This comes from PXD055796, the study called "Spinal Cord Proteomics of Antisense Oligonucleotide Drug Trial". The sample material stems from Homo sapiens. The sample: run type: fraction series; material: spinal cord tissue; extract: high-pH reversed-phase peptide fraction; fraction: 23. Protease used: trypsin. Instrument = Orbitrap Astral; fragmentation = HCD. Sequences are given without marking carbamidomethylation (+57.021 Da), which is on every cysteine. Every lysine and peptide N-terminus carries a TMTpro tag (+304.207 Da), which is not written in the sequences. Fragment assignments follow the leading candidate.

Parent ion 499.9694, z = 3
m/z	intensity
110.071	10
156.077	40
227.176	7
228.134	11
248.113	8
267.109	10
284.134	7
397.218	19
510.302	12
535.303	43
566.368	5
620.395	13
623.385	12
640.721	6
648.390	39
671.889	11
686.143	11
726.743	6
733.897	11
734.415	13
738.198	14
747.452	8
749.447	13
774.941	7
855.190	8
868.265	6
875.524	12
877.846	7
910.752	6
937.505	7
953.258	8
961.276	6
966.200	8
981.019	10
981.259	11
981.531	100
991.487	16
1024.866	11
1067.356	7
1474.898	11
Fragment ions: 156.077 = y1 +H, 284.134 = y2 +Q, 397.218 = y3 +L, 510.302 = y4 +L, 623.385 = y5 +L, 535.303 = b2 +TE, 648.390 = b3 +I, 747.452 = b4 +V, 267.109 = y2-NH3, 734.415 = y6-NH3, 620.395 = a3, 749.447 = parent^2, 227.176 = int(LL), 228.134 = int(VQ), 110.071 = imm H
Best match: TEIVQLLLQH
Chance of being right: 0.99
Alternative assignments: none
Modifications: only the fixed ones; Molecular formula: C62[13C]7H117N15[15N]2O19; Monoisotopic mass: 1496.8887 Da; Mass error: -1.6 ppm; Matched intensity: 45%; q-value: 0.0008; Observed mass: 1496.886 Da; Order taken from the database: T1-E2